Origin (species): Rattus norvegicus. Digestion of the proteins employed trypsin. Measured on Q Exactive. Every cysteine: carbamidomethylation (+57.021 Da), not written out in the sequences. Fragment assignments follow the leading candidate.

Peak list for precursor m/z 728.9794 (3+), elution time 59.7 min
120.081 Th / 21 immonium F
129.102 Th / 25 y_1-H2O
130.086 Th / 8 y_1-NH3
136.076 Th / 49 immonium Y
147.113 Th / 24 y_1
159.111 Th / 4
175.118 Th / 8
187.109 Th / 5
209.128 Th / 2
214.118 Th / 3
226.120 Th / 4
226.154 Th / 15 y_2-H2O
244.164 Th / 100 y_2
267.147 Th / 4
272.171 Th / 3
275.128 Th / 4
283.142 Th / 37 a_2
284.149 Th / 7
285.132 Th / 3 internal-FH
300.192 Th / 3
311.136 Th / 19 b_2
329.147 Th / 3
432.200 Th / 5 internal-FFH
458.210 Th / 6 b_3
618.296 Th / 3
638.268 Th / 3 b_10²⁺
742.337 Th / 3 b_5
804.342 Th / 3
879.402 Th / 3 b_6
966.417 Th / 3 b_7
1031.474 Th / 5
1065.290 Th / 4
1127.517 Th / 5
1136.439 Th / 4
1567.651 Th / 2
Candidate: YFFFHHSHGDTM[Oxidation]TAMDPK
Chance of being right: 55%
Next best: YFFFHHSHGDTMTAM[Oxidation]DPK, probability 35%
The fragments leave the site open.
Precursor neutral mass: 2183.916 Da